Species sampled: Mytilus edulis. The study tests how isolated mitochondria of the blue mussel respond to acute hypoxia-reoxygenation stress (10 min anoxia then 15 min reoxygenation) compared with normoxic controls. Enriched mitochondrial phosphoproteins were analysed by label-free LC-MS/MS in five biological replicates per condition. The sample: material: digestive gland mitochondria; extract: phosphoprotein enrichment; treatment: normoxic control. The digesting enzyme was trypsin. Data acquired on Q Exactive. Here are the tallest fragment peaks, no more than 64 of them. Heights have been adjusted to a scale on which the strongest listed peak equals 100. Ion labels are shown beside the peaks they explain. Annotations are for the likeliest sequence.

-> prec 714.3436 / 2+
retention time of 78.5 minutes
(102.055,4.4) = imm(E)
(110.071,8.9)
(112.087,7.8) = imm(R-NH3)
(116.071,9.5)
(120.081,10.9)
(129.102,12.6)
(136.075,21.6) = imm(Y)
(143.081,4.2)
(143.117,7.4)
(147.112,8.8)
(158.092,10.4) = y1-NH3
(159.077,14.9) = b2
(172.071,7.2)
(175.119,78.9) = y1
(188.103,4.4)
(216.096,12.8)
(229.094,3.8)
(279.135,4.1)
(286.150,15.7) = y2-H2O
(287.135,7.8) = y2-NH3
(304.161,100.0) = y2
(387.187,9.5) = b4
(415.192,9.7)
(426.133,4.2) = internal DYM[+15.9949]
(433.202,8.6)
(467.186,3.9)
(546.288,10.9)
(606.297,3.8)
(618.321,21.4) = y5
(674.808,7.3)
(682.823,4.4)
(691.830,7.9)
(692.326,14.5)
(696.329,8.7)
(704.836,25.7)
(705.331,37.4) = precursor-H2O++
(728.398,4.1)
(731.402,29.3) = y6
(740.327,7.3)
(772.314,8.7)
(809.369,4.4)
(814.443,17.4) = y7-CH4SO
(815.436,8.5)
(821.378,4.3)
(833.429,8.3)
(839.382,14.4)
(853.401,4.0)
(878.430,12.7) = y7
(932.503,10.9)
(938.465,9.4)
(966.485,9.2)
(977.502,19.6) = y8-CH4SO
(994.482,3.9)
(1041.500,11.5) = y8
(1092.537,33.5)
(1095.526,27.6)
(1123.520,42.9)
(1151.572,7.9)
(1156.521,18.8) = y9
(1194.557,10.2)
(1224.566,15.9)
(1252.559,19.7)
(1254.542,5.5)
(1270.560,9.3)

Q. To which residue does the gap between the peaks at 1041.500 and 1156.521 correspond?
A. The separation is 115.021, consistent with aspartate (D) at residue mass 115.027.

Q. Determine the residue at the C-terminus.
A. Residue: arginine (R).

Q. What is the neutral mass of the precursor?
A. (m/z − 1.00728) × 2 = 1426.673 Da.

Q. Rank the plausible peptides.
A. TGIDYM[+15.9949]INSIER
Probability correct: 0.99

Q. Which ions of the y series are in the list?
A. y1, y2, y5, y6, y7, y8 and y9.

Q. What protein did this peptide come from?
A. GIF (MEDL_28528, A0A8S3S0R7), residues 268 to 279.

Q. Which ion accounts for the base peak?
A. The ion observed at m/z 304.161 is y2. It represents the last 2 residues (ER), charge 1+.